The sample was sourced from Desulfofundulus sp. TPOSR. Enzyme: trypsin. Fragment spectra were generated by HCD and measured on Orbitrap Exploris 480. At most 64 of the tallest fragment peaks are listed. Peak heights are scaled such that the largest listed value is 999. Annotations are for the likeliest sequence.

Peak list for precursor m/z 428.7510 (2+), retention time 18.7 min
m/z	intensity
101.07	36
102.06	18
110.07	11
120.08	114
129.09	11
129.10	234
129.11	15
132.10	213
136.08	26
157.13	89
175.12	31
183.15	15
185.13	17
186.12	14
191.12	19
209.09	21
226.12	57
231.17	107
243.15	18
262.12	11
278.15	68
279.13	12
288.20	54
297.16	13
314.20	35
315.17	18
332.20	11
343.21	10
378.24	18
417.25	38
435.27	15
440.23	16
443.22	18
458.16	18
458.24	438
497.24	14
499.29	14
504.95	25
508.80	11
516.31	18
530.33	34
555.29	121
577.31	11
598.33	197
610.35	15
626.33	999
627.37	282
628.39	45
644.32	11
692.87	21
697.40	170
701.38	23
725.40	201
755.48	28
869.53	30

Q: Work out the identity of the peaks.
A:
mz,ion
129.11,a1+
132.10,y1+
231.17,y2+
278.15,b5++
343.21,b3+
440.23,b4-H2O+
458.24,b4+
555.29,b5+
598.33,a6+
626.33,b6+
697.40,a7+
725.40,b7+

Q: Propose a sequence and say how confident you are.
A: RSVDPAVL, probability 95%